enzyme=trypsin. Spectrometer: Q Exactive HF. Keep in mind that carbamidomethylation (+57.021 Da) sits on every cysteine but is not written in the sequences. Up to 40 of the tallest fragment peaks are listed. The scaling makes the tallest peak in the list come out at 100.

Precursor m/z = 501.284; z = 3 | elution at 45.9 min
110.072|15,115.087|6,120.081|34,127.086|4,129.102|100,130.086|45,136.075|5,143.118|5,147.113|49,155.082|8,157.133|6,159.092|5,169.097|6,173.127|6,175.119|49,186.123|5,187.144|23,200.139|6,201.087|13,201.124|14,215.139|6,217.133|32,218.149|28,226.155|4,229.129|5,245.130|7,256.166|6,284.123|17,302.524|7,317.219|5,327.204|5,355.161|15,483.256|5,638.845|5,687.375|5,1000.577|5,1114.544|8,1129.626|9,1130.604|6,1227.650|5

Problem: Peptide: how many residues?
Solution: Residues: 13.

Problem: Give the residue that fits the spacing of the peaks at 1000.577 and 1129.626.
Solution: The step is 129.049; glutamate (E) has residue mass 129.043 and matches it.

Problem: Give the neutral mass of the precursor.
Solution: It is 1500.830 Da, since (m/z − 1.00728) × 3 gives that value.

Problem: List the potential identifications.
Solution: KPFEDVIREAGIK (confidence 0.99)

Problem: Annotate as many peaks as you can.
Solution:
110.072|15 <n/a>,115.087|6 <n/a>,120.081|34 <imm. F>,127.086|4 <n/a>,129.102|100 <y1-H2O+>,130.086|45 <y1-NH3+>,136.075|5 <n/a>,143.118|5 <n/a>,147.113|49 <y1+>,155.082|8 <n/a>,157.133|6 <n/a>,159.092|5 <n/a>,169.097|6 <n/a>,173.127|6 <n/a>,175.119|49 <n/a>,186.123|5 <n/a>,187.144|23 <n/a>,200.139|6 <n/a>,201.087|13 <n/a>,201.124|14 <n/a>,215.139|6 <n/a>,217.133|32 <n/a>,218.149|28 <n/a>,226.155|4 <b2+>,229.129|5 <n/a>,245.130|7 <n/a>,256.166|6 <n/a>,284.123|17 <n/a>,302.524|7 <n/a>,317.219|5 <y3+>,327.204|5 <n/a>,355.161|15 <n/a>,483.256|5 <n/a>,638.845|5 <y11++>,687.375|5 <y12++>,1000.577|5 <y9+>,1114.544|8 <n/a>,1129.626|9 <y10+>,1130.604|6 <n/a>,1227.650|5 <n/a>

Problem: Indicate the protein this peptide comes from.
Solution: Chaperone protein DnaK (dnaK_2, A0A4Y4B644, Microbacterium maritypicum), residues 294 to 306 (shared; other genes: 1).